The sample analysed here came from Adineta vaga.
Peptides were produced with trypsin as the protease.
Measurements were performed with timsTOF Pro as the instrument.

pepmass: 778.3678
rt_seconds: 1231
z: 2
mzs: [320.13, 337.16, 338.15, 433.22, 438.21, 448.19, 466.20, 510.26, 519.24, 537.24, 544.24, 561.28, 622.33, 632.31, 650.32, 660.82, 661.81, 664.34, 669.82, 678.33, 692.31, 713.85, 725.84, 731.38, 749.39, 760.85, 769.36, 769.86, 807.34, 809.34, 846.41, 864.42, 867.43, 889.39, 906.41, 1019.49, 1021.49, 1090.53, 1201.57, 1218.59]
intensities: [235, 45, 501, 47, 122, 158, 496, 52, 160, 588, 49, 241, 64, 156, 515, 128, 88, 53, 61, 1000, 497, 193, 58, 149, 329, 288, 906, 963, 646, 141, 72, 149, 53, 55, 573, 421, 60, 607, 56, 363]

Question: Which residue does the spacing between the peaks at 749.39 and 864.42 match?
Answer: For a gap of 115.03, the match is aspartate (D), with residue mass 115.03.

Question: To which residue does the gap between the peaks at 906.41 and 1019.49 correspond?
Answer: The residue mass of leucine or isoleucine (L/I) is 113.08, which matches the gap of 113.08.

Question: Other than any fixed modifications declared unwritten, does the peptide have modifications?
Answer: No, there is none to report.

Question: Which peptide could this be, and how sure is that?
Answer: EAHQALVDMQSGNR
Confidence: high

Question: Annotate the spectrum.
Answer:
678.33,y(12) 2+
769.86,parent-NH3 2+
769.36,parent-H2O 2+
807.34,y(7)
1090.53,y(10)
537.24,b(5)
906.41,y(8)
650.32,b(6)
338.15,b(3)
692.31,y(6)
466.20,b(4)
1019.49,y(9)
1218.59,y(11)
749.39,b(7)
561.28,y(5)
320.13,b(3)-H2O
713.85,y(13) 2+
519.24,b(5)-H2O
448.19,b(4)-H2O
632.31,b(6)-H2O
731.38,b(7)-H2O
864.42,b(8)
438.21,a(4)
846.41,b(8)-H2O
622.33,a(6)
669.82,y(12)-NH3 2+
1201.57,y(11)-NH3
889.39,y(8)-NH3
510.26,y(9) 2+
544.24,y(5)-NH3
433.22,y(4)
337.16,AHQ internal

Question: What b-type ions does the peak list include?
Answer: b3, b4, b5, b6, b7 and b8.

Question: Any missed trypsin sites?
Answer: None.

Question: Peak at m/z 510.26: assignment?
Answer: m/z 510.26 = y(9) 2+; the last 9 residues (LVDMQSGNR), charge 2+.